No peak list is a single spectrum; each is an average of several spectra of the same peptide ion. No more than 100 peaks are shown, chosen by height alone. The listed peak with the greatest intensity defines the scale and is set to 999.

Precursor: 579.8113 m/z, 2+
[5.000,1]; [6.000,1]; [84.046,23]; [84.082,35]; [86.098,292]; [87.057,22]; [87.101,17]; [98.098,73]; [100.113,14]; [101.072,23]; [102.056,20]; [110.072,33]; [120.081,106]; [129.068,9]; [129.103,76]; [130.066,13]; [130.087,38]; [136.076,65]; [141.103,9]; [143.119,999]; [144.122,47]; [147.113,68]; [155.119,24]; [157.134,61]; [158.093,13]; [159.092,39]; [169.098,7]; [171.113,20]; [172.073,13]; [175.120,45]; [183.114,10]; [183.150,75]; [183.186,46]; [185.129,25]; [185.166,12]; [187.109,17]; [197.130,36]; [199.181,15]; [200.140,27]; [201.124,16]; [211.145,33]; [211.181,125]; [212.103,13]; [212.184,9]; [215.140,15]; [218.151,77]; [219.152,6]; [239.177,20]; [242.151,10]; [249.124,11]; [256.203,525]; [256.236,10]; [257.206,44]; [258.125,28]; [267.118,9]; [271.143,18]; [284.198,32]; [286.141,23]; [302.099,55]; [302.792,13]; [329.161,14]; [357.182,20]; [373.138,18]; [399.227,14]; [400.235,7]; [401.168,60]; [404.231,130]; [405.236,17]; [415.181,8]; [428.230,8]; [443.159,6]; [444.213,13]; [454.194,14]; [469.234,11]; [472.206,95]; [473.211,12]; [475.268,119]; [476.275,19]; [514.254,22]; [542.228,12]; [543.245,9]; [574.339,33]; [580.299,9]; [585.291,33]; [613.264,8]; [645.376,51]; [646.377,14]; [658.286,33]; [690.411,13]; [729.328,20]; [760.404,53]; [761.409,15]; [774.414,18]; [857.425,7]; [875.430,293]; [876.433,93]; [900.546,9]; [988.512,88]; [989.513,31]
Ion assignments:
mz,ion
84.082,imm(K-NH3)
86.098,imm(L/I)
87.101,imm(L/I)+i
129.103,y1-H2O
130.087,y1-NH3
143.119,a1
144.122,a1+i
147.113,y1
159.092,imm(W)
171.113,b1
200.140,y2-H2O
201.124,y2-NH3
218.151,y2
219.152,y2+i
242.151,internal-AVA
256.203,a2
257.206,a2+i
258.125,internal-AW
284.198,b2
286.141,internal-DAV
302.099,internal-DDA
329.161,internal-AWA
357.182,internal-DAVA
399.227,b3
400.235,b3+i
401.168,internal-DDAV
404.231,y3
405.236,y3+i
415.181,internal-IDDA
428.230,internal-AVAW
475.268,y4
476.275,y4+i
514.254,b4
574.339,y5
585.291,b5
645.376,y6
646.377,y6+i
760.404,y7
761.409,y7+i
857.425,y8-H2O
875.430,y8
876.433,y8+i
988.512,y9
989.513,y9+i
Candidate peptides:
1. [Carbamidomethyl]-LIDDAVAWAK 99%
PTMs: carbamidomethylation on the N-terminus | Formula: C53H83N13O16 | Theoretical neutral mass: 1157.6081 Da | Explained intensity: 72% | Backbone bonds with an ion: 9 of 9 | From protein: Transaldolase B (talB, P0A870) | Order not fixed by the main ion series: none

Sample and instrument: Sample source (organism): Escherichia coli. Spectra were acquired by HCD fragmentation.